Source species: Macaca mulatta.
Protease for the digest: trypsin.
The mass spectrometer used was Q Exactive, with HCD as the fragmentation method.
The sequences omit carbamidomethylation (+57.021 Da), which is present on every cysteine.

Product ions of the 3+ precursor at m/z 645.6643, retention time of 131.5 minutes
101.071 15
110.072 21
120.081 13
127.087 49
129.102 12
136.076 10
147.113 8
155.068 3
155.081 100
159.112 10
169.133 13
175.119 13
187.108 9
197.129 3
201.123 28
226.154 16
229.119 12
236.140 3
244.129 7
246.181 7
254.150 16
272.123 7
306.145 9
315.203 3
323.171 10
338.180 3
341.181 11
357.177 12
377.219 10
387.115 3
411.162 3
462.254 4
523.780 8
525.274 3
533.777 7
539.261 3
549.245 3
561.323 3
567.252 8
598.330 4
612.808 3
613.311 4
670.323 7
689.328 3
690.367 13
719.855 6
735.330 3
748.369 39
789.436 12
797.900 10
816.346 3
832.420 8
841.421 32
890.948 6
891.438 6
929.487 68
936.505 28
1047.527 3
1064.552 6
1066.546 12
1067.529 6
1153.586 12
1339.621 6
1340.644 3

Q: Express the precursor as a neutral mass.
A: First m/z − 1.00728, then × 3: 1933.971 Da.

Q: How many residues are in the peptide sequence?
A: Length: 18 residues.

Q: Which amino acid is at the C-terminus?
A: R = arginine.

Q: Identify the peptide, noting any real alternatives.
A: GPVSVGVDASHPSFFLYR [confident]

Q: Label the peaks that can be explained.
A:
y1 +R: 175.119
y2 +Y: 338.180
y4 +FL: 598.330
y6 +SF: 832.420
y7 +P: 929.487
y8 +H: 1066.546
y8^2+: 533.777
y9 +S: 1153.586
y10^2+ +A: 612.808
y11 +D: 1339.621
y11^2+: 670.323
y12^2+ +V: 719.855
y13^2+ +G: 748.369
y14^2+ +V: 797.900
y15^2+ +S: 841.421
y16^2+ +V: 890.948
b2 +GP: 155.081
b3 +V: 254.150
b4 +S: 341.181
b3-18: 236.140
b4-18: 323.171
a2: 127.087
a3: 226.154
internal VS-28: 159.112
internal PV-28: 169.133
internal VS: 187.108
internal PV: 197.129
internal SVG: 244.129
internal GVD: 272.123
internal DASH: 411.162
H immonium: 110.072
F immonium: 120.081
Y immonium: 136.076
y10^2+ isotope: 613.311

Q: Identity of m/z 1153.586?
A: m/z 1153.586 is assigned as y9, that is, the last 9 residues (SHPSFFLYR), charge 1+.

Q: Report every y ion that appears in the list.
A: y1, y2, y4, y6, y7, y8, y9, y10, y11, y12, y13, y14, y15 and y16.

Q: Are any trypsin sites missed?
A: None.

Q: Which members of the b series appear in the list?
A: b2, b3 and b4.